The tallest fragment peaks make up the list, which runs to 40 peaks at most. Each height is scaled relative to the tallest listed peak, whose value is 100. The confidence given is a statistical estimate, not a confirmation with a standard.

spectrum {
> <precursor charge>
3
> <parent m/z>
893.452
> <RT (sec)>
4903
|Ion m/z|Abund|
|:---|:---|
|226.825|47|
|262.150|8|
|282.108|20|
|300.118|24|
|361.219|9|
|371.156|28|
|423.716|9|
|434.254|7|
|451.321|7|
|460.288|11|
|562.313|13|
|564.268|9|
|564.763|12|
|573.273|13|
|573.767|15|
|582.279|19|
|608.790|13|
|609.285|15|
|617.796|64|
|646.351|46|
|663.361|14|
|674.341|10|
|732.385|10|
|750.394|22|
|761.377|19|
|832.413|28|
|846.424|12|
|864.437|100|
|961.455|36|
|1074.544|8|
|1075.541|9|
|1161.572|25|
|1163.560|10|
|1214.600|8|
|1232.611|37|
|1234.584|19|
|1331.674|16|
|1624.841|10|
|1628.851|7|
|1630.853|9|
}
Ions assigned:
ion	m/z
y2 +SR	262.15
y3 +V	361.22
y4 +V	460.29
y6 +GE	646.35
y7 +D	761.38
y8 +A	832.41
y9 +E	961.46
y10 +L	1074.54
y11 +S	1161.57
y12 +A	1232.61
y13 +V	1331.67
b1 +(tmtpro)-E	434.25
b2 +Q	562.31
b3 +T	663.36
b4 +S	750.39
b5 +N	864.44
b9	1234.58
y12-H2O	1214.60
b4-H2O	732.39
b5-H2O	846.42
int(PSD-H2O)	282.11
int(PSD)	300.12
int(PSDA)	371.16
y10 iso1	1075.54
Interpretation: (tmtpro)-EQTSNPSDALVASLEADGEVVSR
Confidence: secure, 99%
Next best: nothing close
Modified residues: a TMTpro tag on the N-terminus
Formula: C105[13C]7H185N29[15N]2O44
Calculated monoisotopic mass: 2677.3367 Da
Matched intensity: 66%
Protein: Uncharacterized protein (Bd0454, Q6MQL1)
Location: 183-205
Taxon: Bdellovibrio bacteriovorus
Measured neutral mass: 2677.334 Da
Residues the ladder does not order: P6-A9, G18-E19, S22-R23

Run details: Species sampled: Bdellovibrio bacteriovorus HD100. Experimental condition: strain: HD100 and K-12 MG1655; material: cell pellet; genotype: wild type; medium: Ca/HEPES buffer. Protease: trypsin. Recorded on Orbitrap Fusion Lumos.